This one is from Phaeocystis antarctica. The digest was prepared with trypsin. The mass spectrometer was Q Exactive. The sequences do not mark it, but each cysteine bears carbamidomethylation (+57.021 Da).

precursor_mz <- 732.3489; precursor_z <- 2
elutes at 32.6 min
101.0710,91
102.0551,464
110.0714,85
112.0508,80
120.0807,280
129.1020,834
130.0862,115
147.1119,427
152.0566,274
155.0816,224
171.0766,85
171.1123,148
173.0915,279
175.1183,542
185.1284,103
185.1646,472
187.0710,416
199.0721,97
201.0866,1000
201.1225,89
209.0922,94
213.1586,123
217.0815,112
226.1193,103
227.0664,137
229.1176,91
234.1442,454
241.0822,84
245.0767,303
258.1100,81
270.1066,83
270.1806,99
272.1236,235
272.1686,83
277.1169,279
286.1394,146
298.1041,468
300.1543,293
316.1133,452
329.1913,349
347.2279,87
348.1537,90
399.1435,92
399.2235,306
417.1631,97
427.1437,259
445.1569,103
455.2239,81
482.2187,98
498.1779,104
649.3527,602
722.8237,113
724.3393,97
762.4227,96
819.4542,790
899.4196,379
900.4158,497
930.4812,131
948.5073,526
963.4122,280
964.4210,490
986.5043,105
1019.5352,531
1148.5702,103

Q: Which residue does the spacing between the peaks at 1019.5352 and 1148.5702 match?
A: The distance between the peaks is 129.0350, which fits the residue mass of glutamate (E), 129.0426.

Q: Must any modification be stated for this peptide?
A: No reportable modification.

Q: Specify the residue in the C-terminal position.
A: Lysine (K).

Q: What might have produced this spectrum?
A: EDAEAEGLGSSAISK (confidence 0.99)

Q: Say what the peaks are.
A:
m/z 102.0551: a(1)
m/z 129.1020: y(1)-H2O
m/z 130.0862: y(1)-NH3
m/z 147.1119: y(1)
m/z 217.0815: a(2)
m/z 227.0664: b(2)-H2O
m/z 234.1442: y(2)
m/z 245.0767: b(2)
m/z 258.1100: internal AEG
m/z 272.1236: internal AEA
m/z 298.1041: b(3)-H2O
m/z 300.1543: internal EGL
m/z 316.1133: b(3)
m/z 347.2279: y(3)
m/z 417.1631: a(4)
m/z 427.1437: b(4)-H2O
m/z 445.1569: b(4)
m/z 498.1779: b(5)-H2O
m/z 649.3527: y(7)
m/z 762.4227: y(8)
m/z 819.4542: y(9)
m/z 930.4812: y(10)-H2O
m/z 948.5073: y(10)
m/z 1019.5352: y(11)
m/z 1148.5702: y(12)

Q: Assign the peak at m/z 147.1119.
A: m/z 147.1119 is y(1): the last residue (K), charge 1+.

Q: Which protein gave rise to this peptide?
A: Uncharacterized protein (PANT1444_LOCUS17934, A0A7S0HY53), residues 87 to 101.